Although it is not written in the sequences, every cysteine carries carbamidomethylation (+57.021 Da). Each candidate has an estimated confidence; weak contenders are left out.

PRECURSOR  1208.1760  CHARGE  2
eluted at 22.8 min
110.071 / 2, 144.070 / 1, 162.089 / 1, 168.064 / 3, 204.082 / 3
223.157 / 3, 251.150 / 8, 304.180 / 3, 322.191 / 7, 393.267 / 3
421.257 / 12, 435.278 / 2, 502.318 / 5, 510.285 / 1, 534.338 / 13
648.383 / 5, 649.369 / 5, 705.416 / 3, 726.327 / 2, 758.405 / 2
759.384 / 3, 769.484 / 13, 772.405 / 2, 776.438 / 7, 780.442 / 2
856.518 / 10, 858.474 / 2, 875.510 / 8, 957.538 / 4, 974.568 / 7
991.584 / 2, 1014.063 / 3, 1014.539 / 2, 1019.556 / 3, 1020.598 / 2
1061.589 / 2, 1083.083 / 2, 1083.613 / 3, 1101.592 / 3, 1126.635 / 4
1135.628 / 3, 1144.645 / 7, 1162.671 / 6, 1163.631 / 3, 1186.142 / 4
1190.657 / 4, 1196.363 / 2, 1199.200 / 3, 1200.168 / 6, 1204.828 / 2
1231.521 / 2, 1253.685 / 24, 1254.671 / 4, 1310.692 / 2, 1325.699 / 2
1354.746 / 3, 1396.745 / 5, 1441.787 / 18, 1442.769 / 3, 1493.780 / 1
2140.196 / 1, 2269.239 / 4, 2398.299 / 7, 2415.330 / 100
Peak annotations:
| m/z | ion |
|---|---|
| 502.318 | y(4) |
| 769.484 | y(7) +PGL |
| 856.518 | y(8) +S |
| 1253.685 | y(11) +PHY |
| 1354.746 | y(12) +T |
| 1441.787 | y(13) +S |
| 1083.083 | y(21)²⁺ |
| 251.150 | b(2) +HL |
| 322.191 | b(3) +A |
| 421.257 | b(4) +V |
| 534.338 | b(5) +L |
| 648.383 | b(6) +N |
| 705.416 | b(7) +G |
| 776.438 | b(8) +A |
| 875.510 | b(9) +V |
| 974.568 | b(10) +V |
| 1061.589 | b(11) +S |
| 1162.671 | b(12) +T |
| 1396.745 | b(14) +PH |
| 1014.063 | b(20)²⁺ |
| 2140.196 | b(21) +I |
| 2269.239 | b(22) +E |
| 304.180 | b(3)-H2O |
| 858.474 | b(9)-NH3 |
| 957.538 | b(10)-NH3 |
| 1144.645 | b(12)-H2O |
| 223.157 | a(2) |
| 2415.330 | parent |
| 110.071 | imm(H) |
Best candidate: HLAVLNGAVVSTPHYSPGLLIEK (confident)
PTMs: none | Mass error: +2.2 ppm | Share of listed intensity explained: 76% | Backbone bonds with an ion: 18 of 22 | Source protein: Mucin-2 (MUC2, Q02817) | Residues: 108-130 | Observed mass: 2414.337 Da | Residues the ladder does not order: H1-L2, P13-H14, P17-L19

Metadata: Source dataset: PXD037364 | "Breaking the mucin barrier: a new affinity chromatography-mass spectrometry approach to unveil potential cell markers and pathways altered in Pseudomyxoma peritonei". The study's record names Homo sapiens and Trypanosoma cruzi cruzi. The digest was prepared with trypsin. The experiment used TripleTOF 6600 as its mass spectrometer.